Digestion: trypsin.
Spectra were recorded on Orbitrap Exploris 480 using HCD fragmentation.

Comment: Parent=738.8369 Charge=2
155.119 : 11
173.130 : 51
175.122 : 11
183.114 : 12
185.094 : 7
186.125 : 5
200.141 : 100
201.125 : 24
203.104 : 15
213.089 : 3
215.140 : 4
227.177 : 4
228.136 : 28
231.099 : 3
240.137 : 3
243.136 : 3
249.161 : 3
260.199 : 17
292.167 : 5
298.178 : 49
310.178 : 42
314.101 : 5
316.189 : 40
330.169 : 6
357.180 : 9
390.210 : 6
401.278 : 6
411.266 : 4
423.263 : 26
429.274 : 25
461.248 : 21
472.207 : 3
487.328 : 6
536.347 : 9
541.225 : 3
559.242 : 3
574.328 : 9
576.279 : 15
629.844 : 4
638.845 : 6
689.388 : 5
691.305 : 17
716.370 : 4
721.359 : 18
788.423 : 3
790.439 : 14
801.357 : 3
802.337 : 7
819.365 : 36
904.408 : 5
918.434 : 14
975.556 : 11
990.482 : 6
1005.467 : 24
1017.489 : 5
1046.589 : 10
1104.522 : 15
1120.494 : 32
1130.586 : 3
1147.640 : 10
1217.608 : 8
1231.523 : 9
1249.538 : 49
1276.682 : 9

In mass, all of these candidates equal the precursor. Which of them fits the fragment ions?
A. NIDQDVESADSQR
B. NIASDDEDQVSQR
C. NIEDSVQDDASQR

Option C: NIEDSVQDDASQR. Compare the matched b and y ions: 5 for A, 4 for B and 14 for C.

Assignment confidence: firm
Peak identities: 200.141 (a2), 1249.538 (y11), 819.365 (y7), 1120.494 (y10), 228.136 (b2), 1005.467 (y9), 461.248 (y4), 691.305 (y6), 576.279 (y5), 918.434 (y8), 175.122 (y1), 1231.523 (y11-18), 357.180 (b3), 802.337 (y7-17), 390.210 (y3), 215.140 (internal-IE-28), 243.136 (internal-IE), 801.357 (y7-18), 541.225 (b5-18), 472.207 (b4), 559.242 (b5)